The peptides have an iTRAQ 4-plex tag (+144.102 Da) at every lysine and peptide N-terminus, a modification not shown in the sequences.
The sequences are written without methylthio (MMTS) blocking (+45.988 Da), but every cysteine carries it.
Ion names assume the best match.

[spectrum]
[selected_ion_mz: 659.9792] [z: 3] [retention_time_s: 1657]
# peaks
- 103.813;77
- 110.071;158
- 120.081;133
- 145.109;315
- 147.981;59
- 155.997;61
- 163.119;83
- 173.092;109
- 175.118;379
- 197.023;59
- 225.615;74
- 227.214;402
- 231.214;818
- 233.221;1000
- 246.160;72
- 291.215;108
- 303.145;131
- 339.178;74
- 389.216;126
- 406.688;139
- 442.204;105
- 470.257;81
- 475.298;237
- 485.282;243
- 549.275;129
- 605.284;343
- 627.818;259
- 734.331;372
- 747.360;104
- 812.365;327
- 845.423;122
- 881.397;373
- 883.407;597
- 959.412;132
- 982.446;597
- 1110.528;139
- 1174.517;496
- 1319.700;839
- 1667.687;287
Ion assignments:
| m/z | ion |
|---|---|
| 175.118 | y1 +R |
| 389.216 | y3 +VD |
| 605.284 | y5 +SE |
| 303.145 | y5++ |
| 734.331 | y6 +E |
| 881.397 | y7 +F |
| 982.446 | y8 +T |
| 812.365 | b6 |
| 406.688 | b6++ |
| 883.407 | b7 +A |
| 442.204 | b7++ |
| 549.275 | b9++ +IT |
| 110.071 | imm H |
| 120.081 | imm F |
| 145.109 | cleaved tag |
Putative peptide: HTEQGDAITFESEVDR (prob. 99%)
Precursor mass error: -2.0 ppm
Intensity explained: 42%
Cleavages seen: 8 of 15
Observed mass: 1976.916 Da
Residues the ladder does not order: H1-D6, S12-E13, V14-D15

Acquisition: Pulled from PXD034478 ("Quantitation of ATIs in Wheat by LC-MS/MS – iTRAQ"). Species listed for the study: Triticum aestivum and Triticum turgidum subsp. durum. Flour extracted with 50% 1-propanol/Tris/DTT (total extractable protein), acetone precipitation, trypsin digestion, iTRAQ 4-plex labelling, high-pH RP fractionation into 12 fractions, nanoLC on PepMap C18 with Q Exactive HF DDA. Experimental condition: material: wholemeal flour (grain); extract: total extractable protein (50% 1-propanol, Tris-HCl, DTT), tryptic peptides; itraq mix: control cultivar (114, 116) and ATI-silenced line (115, 117). Peptides were produced with trypsin as the protease. Acquisition was done on Q Exactive HF.